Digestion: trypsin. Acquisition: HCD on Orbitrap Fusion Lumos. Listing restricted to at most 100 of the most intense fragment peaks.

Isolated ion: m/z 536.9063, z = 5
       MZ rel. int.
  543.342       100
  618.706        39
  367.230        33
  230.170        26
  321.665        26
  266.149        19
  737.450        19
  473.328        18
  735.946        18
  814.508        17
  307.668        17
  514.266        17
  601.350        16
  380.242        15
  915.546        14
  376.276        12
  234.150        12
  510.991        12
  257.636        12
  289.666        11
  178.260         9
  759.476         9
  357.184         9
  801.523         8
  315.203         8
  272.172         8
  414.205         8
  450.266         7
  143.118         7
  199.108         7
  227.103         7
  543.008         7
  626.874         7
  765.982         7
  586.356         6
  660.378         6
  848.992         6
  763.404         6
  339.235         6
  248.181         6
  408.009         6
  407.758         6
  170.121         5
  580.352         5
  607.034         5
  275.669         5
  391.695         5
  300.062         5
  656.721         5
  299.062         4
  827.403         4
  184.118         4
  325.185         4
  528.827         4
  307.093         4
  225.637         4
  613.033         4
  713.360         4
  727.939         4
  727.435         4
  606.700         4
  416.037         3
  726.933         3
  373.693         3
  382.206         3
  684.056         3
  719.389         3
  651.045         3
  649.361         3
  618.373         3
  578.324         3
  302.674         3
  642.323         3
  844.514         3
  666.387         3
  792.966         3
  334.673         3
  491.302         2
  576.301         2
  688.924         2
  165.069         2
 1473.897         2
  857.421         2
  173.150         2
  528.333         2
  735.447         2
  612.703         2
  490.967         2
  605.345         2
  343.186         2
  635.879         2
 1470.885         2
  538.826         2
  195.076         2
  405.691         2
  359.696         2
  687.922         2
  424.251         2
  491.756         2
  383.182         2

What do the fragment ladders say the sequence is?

A neutral mass of 2679.495 Da follows from the precursor at m/z 536.9063 with charge 5+.

The y ions, taken from the C-terminus, build up from water plus a proton (19.018):
y1 376.276: +357.258 = K(+229.16)
y2 491.302: +115.026 = D
y3 605.345: +114.043 = N
y4 719.389: +114.044 = N
Remaining mass between the last y ion and MH+: 1961.11 = a gap (residues unknown)

b ions, from the N-terminus, starting at a proton (1.007):
b1 367.230: +366.223 = H with the terminal +229.16
b2 514.266: +147.036 = M(+15.99)
b3 642.323: +128.057 = Q
b4 713.360: +71.037 = A
b5 827.403: +114.043 = N

Between the cleavages of b 827.403 and y 719.389, by the precursor mass: 1134.72 = a gap (residues unknown)

From these steps alone: (tmt)-HM(ox)QAN[1134.72]NNDK(tmt).

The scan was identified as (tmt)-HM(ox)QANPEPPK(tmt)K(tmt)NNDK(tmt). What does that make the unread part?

1134.72 Da is PEPPK(tmt)K(tmt), whose residues add up to 1134.717.
Total: 2679.494 Da calculated, 2679.495 Da from the precursor.

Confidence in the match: 0.99
Fragment annotation: [(376.276, "y1"), (491.302, "y2"), (605.345, "y3"), (719.389, "y4"), (538.826, "y5²⁺"), (765.982, "y7²⁺"), (510.991, "y7³⁺"), (814.508, "y8²⁺"), (543.342, "y8³⁺"), (586.356, "y9³⁺"), (618.706, "y10³⁺"), (656.721, "y11³⁺"), (367.230, "b1"), (184.118, "b1²⁺"), (514.266, "b2"), (257.636, "b2²⁺"), (642.323, "b3"), (321.665, "b3²⁺"), (713.360, "b4"), (357.184, "b4²⁺"), (827.403, "b5"), (414.205, "b5²⁺"), (450.266, "b2-CH4SO"), (578.324, "b3-CH4SO"), (649.361, "b4-CH4SO"), (763.404, "b5-CH4SO"), (405.691, "b5-NH3²⁺"), (339.235, "a1"), (199.108, "int. PE-CO"), (227.103, "int. PE"), (230.170, "cleaved tag")]